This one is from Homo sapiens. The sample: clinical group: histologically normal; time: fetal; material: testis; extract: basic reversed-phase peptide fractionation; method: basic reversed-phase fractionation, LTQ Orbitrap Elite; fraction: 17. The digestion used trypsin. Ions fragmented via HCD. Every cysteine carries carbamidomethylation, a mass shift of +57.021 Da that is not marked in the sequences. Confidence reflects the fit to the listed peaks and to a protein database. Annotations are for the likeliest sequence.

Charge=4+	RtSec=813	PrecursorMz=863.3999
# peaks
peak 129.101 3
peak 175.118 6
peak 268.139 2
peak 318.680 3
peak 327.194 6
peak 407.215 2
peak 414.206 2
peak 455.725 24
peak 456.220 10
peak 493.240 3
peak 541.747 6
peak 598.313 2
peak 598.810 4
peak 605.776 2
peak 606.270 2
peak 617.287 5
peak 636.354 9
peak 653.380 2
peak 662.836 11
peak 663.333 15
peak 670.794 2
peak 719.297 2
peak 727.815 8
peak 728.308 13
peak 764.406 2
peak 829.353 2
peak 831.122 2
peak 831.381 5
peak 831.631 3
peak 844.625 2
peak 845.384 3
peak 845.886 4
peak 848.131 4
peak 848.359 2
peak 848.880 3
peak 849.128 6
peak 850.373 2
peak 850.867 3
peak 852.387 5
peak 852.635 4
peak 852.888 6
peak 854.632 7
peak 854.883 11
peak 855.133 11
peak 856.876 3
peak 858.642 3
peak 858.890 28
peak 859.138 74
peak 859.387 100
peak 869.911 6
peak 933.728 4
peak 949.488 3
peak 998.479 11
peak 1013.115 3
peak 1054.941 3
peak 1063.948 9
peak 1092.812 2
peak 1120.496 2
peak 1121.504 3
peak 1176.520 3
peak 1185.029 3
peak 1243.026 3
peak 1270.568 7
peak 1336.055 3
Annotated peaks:
175.118,y1
653.380,y5
327.194,y5++
598.313,y10++
662.836,y11++
869.911,y15++
998.479,y17++
1120.496,y19++
1185.029,y20++
1270.568,y22++
1013.115,y26+++
414.206,b3
456.220,b7++
541.747,b9++
606.270,b10++
670.794,b11++
728.308,b12++
856.876,b14++
1063.948,b18++
1243.026,b21++
1092.812,b28+++
636.354,y5-NH3
318.680,y5-NH3++
764.406,y6-NH3
949.488,y8-NH3
1176.520,y20-NH3++
268.139,b2-H2O
719.297,b12-H2O++
848.359,b14-NH3++
1054.941,b18-H2O++
858.890,p-H2O++++
859.138,p-NH3++++
663.333,y11++ iso1
859.387,p-NH3++++ iso1
Ranked matches:
#1 Q[Deamidated]RQPREDGNEEDKENQGDETQGQQPPQRR, probability 0.55
#2 QRQ[Deamidated]PREDGNEEDKENQGDETQGQQPPQRR, probability 0.30
Same sequence; the site is what is uncertain.
From protein: Y-box-binding protein 1 (YBX1, P67809) | Position in protein: 252-280